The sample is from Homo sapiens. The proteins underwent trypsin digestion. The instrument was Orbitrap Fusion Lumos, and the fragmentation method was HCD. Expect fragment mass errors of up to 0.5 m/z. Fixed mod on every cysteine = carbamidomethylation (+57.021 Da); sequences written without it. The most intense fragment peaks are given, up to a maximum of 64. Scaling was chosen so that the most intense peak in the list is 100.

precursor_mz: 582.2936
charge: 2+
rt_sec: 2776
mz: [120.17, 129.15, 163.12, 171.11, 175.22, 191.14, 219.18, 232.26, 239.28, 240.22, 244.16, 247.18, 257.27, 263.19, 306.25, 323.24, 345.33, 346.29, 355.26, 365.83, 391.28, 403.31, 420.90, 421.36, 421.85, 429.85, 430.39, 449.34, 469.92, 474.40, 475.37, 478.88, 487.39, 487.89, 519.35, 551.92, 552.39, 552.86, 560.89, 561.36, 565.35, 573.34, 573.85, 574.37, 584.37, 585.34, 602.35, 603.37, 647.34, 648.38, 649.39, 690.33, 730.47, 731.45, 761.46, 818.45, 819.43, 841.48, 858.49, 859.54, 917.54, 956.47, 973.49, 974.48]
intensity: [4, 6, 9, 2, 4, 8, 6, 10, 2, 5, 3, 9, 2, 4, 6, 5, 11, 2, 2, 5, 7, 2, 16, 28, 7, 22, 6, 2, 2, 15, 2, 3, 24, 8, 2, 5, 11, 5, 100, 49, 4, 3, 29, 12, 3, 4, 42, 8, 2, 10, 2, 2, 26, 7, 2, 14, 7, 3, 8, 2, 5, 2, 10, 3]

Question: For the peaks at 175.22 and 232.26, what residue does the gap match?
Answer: The spacing comes out at 57.04. That corresponds to glycine (G), residue mass 57.02.

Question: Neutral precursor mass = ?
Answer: Using (m/z − 1.00728) × 2, the mass is 1162.573 Da.

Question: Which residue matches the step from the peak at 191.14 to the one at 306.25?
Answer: Here the gap is 115.11, a match for aspartate (D) with its residue mass of 115.03.

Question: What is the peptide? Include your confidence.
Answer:
- [+43.0058]-FDQKQELGR 85%

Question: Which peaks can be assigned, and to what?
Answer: 120.17 = imm. F, 163.12 = a1, 175.22 = y1, 191.14 = b1, 232.26 = y2, 306.25 = b2, 345.33 = y3, 365.83 = y6 2+, 420.90 = y7-H2O 2+, 429.85 = y7 2+, 474.40 = y4, 475.37 = y4 iso1, 487.39 = y8 2+, 573.34 = prec-H2O 2+, 584.37 = y5-H2O, 585.34 = y5-NH3, 602.35 = y5, 603.37 = y5 iso1, 690.33 = b5, 730.47 = y6, 731.45 = y6 iso1, 819.43 = b6, 841.48 = y7-NH3, 858.49 = y7, 859.54 = y7 iso1, 956.47 = y8-NH3, 973.49 = y8, 974.48 = y8 iso1

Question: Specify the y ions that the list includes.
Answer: y1, y2, y3, y4, y5, y6, y7 and y8.